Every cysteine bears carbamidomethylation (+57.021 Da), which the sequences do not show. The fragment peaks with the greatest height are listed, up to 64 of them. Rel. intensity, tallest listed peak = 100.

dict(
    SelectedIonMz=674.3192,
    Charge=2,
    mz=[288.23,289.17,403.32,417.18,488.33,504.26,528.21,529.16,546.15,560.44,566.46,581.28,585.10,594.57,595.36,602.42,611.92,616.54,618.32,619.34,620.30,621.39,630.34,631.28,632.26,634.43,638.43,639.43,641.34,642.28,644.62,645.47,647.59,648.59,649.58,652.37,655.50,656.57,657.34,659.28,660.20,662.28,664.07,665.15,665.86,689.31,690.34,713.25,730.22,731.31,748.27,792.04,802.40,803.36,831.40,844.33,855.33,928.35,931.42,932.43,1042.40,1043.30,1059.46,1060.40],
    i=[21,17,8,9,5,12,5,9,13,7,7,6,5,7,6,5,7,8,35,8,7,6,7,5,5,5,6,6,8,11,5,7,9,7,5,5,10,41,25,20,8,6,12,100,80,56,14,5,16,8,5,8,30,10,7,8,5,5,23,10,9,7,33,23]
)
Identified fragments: 288.23 y2; 403.32 y3; 417.18 b3; 504.26 y4; 528.21 b4-H2O; 529.16 b4-NH3; 546.15 b4; 618.32 y5; 619.34 y5 M+1; 641.34 b5-H2O; 642.28 b5-NH3; 659.28 b5; 660.20 b5 M+1; 665.15 prec-H2O(2+); 689.31 y6; 690.34 y6 M+1; 713.25 b6-NH3; 730.22 b6; 731.31 b6 M+1; 802.40 y7; 803.36 y7 M+1; 844.33 b7; 928.35 b8-NH3; 931.42 y8; 932.43 y8 M+1; 1042.40 b9-H2O; 1059.46 y9
Putative peptide: CQQELANTDLR
Estimated probability: 0.99
Alternative assignments: none
Mods: only the fixed ones
Calculated mass: 1346.6249 Da
Precursor error: -0.8 ppm
Intensity explained: 56%
Bonds covered: 8 of 10
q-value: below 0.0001
Protein's organism: Magallana gigas
Residues whose order the peaks leave open: C1-Q2, L10-R11

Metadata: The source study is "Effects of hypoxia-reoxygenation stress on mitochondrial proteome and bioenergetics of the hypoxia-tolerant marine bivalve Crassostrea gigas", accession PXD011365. Species of origin: Magallana gigas. Experimental condition: material: gill mitochondria; extract: phosphoprotein-enriched mitochondrial proteins. Proteins were cut into peptides with trypsin. Fragments were measured at unit resolution, so match them within 0.5 m/z.